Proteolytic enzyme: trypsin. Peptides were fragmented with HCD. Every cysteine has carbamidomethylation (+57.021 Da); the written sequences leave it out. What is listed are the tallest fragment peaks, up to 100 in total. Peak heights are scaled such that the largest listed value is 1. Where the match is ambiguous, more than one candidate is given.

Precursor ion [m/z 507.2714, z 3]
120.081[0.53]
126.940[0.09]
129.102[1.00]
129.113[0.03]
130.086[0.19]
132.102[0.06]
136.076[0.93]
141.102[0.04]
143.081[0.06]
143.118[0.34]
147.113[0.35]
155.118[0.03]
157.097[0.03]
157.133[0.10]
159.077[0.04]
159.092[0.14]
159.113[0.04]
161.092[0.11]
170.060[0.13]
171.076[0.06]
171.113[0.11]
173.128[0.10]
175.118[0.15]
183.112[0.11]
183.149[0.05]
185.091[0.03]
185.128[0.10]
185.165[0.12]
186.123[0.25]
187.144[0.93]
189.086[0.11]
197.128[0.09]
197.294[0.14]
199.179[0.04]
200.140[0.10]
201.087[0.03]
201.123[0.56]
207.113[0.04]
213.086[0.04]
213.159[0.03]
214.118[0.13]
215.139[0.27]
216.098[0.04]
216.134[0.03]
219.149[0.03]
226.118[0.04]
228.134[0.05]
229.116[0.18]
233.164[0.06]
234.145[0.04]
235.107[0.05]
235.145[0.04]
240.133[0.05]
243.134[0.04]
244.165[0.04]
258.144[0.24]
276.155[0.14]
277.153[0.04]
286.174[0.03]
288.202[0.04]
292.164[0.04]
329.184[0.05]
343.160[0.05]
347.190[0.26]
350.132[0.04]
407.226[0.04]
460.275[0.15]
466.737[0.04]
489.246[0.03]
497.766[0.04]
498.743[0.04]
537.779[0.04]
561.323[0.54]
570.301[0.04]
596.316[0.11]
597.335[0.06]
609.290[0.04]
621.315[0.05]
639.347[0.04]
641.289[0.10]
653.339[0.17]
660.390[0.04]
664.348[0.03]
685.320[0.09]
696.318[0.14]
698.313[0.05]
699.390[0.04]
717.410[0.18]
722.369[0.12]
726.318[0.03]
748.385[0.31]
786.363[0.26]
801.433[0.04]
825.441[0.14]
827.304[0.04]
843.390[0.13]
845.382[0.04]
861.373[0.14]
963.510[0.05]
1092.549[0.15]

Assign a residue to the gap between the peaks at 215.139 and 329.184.
Here the gap is 114.045, a match for asparagine (N) with its residue mass of 114.043.

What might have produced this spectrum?
TINVESKPIFDEK (0.99)

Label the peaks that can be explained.
ion	m/z
imm. F	120.08
y1-H2O	129.10
y1-NH3	130.09
y1	147.11
a2	187.14
b2-H2O	197.13
b2	215.14
y2-H2O	258.14
y2	276.16
b3	329.18
int NVE	343.16
y9-H2O++	537.78
y10++	596.32
y11++	653.34
y6	748.39
y8	963.51
y9	1092.55

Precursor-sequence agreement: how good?
Calculation gives m/z 507.2716, hence an error of -0.4 ppm.

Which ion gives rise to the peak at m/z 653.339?
The peak at m/z 653.339 belongs to y11++, i.e. the last 11 residues (NVESKPIFDEK), charge 2+.